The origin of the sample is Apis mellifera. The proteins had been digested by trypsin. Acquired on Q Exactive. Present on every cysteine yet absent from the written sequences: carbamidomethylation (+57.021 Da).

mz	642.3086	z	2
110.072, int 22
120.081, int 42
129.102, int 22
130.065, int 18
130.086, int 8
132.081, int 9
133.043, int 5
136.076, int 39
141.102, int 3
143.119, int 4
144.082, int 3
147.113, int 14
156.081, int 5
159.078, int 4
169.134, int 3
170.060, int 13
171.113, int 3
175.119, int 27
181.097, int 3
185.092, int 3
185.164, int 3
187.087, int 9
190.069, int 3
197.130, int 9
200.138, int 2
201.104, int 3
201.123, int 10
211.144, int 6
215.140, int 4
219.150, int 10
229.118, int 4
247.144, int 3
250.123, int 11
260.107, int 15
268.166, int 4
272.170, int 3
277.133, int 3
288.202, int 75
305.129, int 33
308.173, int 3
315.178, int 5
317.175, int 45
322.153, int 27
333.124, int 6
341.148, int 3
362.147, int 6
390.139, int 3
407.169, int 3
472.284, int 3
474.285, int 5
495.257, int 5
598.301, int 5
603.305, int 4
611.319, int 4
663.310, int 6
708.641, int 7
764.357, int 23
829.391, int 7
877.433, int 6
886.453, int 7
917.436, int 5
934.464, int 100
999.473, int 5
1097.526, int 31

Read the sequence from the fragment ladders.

Precursor (2+) at m/z 642.3086: neutral mass 1282.603 Da.

y series | from C-terminus | start H2O + H+ (19.018):
y1 175.119: +156.101 = R
y2 288.202: +113.083 = L/I
y ion 663.310: +375.108 = a gap, not read here
y ion 764.357: +101.047 = T
y ion 877.433: +113.076 = L/I
y ion 934.464: +57.031 = G
y ion 1097.526: +163.062 = Y
From the final y ion to the full peptide (MH+): 186.08 = W

Reading, N- to C-terminus: WYGLT(375.108 Da)LR (unresolved stretches are given as masses). Leu and Ile weigh the same, so both are written L.

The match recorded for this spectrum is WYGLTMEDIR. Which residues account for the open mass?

375.108 Da is MED, whose residues add up to 375.110.
Its calculated mass is 1282.602 Da, and the precursor gives 1282.603.

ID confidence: firm, 99%
Peaks accounted for: 934.46 (y8); 288.20 (y2); 136.08 (imm Y); 1097.53 (y9); 322.15 (a2); 175.12 (y1); 764.36 (y6); 201.12 (internal-DI-CO); 197.13 (internal-LT-H2O); 877.43 (y7); 663.31 (y5); 917.44 (y8-NH3); 229.12 (internal-DI); 143.12 (internal-GL-CO); 215.14 (internal-LT); 171.11 (internal-GL); 407.17 (b3)